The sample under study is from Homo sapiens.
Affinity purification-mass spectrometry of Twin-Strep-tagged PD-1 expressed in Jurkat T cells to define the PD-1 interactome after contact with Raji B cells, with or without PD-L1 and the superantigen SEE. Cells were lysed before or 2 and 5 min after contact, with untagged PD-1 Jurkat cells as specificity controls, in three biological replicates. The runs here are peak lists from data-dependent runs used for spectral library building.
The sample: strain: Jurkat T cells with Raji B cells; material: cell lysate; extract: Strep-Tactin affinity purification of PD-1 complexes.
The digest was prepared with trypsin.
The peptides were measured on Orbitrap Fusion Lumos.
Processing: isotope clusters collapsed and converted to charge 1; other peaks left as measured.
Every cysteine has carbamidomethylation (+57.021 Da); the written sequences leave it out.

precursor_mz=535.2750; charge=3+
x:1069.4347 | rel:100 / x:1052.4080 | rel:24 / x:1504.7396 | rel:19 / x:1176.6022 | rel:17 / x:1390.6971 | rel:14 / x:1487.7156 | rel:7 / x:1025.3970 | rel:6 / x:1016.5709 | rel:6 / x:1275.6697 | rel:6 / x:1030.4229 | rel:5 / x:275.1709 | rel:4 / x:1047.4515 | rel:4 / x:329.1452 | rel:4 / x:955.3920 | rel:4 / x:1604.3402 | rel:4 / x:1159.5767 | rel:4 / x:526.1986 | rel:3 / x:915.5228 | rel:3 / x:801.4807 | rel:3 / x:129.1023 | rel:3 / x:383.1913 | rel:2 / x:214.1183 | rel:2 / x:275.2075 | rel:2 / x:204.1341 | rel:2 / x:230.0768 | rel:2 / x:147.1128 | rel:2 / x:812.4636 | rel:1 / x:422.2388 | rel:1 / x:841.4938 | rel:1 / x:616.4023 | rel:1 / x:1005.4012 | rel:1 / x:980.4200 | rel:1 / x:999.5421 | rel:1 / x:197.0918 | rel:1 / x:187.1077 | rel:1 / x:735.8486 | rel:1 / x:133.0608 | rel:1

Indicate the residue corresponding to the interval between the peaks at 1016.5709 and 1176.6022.
gap=160.0313; residue=cysteine (C) with carbamidomethylation; residue mass=160.0306

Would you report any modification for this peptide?
None.

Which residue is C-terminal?
K, that is, lysine.

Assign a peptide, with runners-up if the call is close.
VNDVCTNGQDLIKK (99%)

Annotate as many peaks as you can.
y1 147.1128, y2 275.2075, y5 616.4023, y7 801.4807, y8 915.5228, y9 1016.5709, y10 1176.6022, y11 1275.6697, y12 1390.6971, y13 1504.7396, b2 214.1183, b3 329.1452, y1-H2O 129.1023, y9-NH3 999.5421, y10-NH3 1159.5767, y13-NH3 1487.7156, b2-NH3 197.0918

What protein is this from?
Spectrin alpha chain, non-erythrocytic 1 (SPTAN1, Q13813), residues 1926 to 1939.